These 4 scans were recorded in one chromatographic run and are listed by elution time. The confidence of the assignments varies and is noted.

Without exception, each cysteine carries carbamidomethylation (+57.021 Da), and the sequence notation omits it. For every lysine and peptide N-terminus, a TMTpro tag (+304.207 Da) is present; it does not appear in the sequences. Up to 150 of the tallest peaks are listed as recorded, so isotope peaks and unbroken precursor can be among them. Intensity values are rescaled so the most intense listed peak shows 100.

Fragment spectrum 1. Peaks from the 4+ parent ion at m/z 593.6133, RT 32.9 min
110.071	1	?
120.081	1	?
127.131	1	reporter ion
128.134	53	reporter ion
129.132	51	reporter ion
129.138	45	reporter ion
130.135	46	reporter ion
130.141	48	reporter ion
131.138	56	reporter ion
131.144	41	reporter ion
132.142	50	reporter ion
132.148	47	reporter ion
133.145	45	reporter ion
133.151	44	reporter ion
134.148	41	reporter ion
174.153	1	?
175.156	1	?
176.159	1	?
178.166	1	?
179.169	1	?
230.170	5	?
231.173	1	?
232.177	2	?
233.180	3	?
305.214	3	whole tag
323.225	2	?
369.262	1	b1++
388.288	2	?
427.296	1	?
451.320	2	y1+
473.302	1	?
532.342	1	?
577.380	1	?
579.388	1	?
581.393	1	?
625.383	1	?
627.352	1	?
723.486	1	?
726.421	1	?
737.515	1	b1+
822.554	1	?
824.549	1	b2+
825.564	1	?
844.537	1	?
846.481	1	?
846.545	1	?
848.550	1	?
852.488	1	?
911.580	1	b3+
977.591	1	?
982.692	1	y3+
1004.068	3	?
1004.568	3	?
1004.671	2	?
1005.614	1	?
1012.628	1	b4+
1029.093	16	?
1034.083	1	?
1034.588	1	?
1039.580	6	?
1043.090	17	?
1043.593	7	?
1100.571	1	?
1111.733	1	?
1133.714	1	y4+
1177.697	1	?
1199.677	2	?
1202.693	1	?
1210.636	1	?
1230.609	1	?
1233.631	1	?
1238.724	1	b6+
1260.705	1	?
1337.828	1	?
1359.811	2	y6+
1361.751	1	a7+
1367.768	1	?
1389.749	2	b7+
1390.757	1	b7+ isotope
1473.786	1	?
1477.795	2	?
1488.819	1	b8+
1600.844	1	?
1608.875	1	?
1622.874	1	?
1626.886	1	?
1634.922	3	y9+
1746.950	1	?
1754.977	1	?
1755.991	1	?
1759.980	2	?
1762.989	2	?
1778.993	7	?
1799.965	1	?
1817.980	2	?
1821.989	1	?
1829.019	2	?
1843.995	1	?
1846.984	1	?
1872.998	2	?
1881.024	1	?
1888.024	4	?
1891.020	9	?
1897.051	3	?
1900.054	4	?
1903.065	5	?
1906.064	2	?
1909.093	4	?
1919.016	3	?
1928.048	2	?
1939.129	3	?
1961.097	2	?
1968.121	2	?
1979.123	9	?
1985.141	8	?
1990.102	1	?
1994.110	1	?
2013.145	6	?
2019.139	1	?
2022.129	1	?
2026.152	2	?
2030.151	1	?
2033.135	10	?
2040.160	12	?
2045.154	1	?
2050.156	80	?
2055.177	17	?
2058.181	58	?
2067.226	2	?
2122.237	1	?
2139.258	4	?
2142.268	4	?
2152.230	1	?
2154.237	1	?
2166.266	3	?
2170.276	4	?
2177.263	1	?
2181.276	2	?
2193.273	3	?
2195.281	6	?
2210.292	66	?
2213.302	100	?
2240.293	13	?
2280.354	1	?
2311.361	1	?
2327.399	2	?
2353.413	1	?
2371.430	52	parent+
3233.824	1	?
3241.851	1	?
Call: KSSTPEEVKK and a sodium ion in place of a proton (+21.982 Da), position not fixed by the fragments, 40%
Observed mass: 2370.424 Da

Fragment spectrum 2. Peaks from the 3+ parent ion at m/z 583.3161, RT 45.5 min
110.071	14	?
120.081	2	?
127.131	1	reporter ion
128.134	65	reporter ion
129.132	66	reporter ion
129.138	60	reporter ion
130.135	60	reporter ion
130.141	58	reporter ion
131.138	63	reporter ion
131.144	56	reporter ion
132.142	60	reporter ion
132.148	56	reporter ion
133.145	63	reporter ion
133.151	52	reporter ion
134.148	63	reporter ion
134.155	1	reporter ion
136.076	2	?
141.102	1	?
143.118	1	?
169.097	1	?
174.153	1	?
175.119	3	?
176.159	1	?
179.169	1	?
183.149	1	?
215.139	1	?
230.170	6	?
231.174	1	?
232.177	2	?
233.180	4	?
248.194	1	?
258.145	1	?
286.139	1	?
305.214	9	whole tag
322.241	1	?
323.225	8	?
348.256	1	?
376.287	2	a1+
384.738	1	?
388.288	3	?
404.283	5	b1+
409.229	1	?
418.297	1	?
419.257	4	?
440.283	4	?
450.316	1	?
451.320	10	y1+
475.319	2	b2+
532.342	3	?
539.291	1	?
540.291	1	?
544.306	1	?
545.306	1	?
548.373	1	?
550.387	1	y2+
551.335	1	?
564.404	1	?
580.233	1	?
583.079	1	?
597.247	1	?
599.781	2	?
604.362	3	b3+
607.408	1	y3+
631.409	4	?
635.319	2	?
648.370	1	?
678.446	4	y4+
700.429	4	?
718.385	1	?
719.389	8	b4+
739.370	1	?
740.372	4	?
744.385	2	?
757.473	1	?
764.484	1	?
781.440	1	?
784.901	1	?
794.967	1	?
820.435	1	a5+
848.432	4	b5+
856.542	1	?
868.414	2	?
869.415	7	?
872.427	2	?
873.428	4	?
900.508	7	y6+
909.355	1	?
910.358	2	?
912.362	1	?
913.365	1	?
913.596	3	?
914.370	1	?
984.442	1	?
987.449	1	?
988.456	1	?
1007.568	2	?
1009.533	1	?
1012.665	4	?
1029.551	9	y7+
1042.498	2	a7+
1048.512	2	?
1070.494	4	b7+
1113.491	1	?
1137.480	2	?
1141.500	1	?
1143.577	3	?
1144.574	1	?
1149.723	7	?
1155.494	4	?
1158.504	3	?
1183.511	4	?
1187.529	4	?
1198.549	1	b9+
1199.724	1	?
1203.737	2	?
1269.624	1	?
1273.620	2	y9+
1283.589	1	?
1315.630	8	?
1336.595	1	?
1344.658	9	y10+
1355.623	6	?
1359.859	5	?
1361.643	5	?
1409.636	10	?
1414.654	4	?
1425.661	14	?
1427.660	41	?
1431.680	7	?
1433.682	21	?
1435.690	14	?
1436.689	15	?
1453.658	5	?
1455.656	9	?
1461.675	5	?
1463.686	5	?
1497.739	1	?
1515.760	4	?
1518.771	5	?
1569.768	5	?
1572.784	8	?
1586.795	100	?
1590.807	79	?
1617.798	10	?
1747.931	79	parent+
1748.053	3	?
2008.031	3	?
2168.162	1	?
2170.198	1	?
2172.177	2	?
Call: VAEDEAEAGVK + a sodium ion in place of a proton (+21.982 Da) (site open), 40%
Observed mass: 1746.926 Da

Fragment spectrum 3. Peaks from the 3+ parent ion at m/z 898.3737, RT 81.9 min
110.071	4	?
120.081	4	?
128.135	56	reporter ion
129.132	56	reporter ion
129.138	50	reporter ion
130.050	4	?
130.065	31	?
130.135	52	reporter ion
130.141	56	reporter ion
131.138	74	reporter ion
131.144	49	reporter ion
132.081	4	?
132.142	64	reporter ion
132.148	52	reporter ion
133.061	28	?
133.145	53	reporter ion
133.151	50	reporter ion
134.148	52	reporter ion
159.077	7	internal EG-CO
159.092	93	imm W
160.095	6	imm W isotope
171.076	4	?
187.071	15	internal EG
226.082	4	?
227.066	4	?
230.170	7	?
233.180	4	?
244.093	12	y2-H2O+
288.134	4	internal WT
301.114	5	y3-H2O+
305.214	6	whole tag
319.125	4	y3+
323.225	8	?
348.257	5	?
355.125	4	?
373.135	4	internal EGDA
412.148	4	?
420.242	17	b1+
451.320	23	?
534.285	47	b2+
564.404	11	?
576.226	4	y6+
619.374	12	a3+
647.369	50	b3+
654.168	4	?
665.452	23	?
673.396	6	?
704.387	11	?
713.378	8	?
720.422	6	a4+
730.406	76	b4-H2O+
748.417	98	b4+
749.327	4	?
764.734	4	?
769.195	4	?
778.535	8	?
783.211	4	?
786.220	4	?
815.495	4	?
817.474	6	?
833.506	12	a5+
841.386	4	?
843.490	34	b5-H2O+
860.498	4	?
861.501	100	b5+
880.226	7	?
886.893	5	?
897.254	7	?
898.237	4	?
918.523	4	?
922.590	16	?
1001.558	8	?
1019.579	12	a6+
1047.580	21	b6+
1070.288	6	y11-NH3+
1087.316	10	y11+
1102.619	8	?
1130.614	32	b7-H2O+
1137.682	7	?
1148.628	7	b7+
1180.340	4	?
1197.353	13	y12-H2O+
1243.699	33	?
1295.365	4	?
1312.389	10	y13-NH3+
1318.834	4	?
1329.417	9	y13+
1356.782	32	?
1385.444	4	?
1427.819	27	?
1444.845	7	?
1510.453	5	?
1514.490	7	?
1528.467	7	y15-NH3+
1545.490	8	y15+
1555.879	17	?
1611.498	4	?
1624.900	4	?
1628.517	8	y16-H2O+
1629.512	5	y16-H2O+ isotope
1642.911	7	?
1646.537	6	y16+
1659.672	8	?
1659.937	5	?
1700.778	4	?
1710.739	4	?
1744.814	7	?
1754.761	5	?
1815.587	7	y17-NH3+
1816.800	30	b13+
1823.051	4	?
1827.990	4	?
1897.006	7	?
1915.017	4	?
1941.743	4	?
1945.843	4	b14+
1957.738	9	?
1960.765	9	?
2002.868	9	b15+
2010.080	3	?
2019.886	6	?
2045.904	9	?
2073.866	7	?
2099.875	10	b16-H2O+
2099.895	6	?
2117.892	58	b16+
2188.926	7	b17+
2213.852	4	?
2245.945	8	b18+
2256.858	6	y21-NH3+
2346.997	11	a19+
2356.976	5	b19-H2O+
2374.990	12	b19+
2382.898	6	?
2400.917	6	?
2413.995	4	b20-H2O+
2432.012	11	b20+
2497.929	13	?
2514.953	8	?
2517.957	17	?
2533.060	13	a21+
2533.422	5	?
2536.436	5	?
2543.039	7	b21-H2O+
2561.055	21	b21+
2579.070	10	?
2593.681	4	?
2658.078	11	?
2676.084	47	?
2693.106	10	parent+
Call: DNLTLWTSENQGDEGDAGEGEN with a calcium ion in place of two protons (+37.947 Da); the site is not settled, 90%
Species: Rattus norvegicus | Observed mass: 2692.099 Da

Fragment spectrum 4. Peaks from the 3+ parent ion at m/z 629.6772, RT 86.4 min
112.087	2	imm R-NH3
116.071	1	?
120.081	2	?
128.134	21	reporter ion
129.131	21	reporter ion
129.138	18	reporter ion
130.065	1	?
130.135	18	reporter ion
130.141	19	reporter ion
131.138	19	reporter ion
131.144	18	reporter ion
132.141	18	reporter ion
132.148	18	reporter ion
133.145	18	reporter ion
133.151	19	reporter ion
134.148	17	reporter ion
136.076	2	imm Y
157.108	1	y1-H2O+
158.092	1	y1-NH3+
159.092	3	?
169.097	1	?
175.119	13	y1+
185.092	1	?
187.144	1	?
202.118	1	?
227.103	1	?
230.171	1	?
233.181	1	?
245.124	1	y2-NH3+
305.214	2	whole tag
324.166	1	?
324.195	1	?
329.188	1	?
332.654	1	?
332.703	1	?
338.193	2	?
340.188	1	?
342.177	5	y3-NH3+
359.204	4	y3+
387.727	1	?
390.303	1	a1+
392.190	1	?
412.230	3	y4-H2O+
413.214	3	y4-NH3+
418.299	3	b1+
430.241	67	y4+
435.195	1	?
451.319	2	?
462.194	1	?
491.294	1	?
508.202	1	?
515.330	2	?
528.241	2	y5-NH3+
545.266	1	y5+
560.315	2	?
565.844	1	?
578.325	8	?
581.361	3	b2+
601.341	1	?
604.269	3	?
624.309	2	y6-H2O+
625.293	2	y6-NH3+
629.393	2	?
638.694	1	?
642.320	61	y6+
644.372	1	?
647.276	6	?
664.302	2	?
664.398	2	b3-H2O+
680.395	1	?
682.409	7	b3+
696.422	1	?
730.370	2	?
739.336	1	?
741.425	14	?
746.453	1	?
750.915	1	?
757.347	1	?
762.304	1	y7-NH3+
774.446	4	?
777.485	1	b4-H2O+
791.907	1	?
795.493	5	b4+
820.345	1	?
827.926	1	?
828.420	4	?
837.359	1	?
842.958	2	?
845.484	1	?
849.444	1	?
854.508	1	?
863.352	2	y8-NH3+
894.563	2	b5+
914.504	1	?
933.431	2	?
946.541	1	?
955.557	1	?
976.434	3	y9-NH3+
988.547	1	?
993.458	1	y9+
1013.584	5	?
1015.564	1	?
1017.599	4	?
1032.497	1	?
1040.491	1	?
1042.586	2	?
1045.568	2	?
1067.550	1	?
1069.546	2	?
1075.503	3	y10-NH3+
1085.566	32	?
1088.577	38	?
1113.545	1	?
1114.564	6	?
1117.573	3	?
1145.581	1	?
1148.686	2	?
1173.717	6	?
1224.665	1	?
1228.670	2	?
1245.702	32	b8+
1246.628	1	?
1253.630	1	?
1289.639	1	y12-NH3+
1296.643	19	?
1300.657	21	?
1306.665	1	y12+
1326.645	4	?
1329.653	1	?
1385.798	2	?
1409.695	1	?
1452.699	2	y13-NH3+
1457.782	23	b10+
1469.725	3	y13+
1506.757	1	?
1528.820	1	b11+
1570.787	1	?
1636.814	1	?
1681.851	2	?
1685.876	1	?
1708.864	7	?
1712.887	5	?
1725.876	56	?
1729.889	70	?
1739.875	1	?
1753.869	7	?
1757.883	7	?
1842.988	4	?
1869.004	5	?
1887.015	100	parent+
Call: LYTLVLTDPDAPSR and a sodium ion in place of a proton (+21.982 Da), position not fixed by the fragments, 90%
Species: Rattus norvegicus | Observed mass: 1886.010 Da

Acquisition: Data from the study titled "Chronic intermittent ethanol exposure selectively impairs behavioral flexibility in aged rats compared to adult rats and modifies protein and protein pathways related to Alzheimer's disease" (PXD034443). Sample source (organism): Rattus norvegicus. Experimental condition: material: hippocampus; time: aged (70 weeks old at start); tmt mix: ethanol gavage and water gavage rats; fraction: 11. The enzyme used for digestion was trypsin. For these measurements the instrument was Q Exactive HF.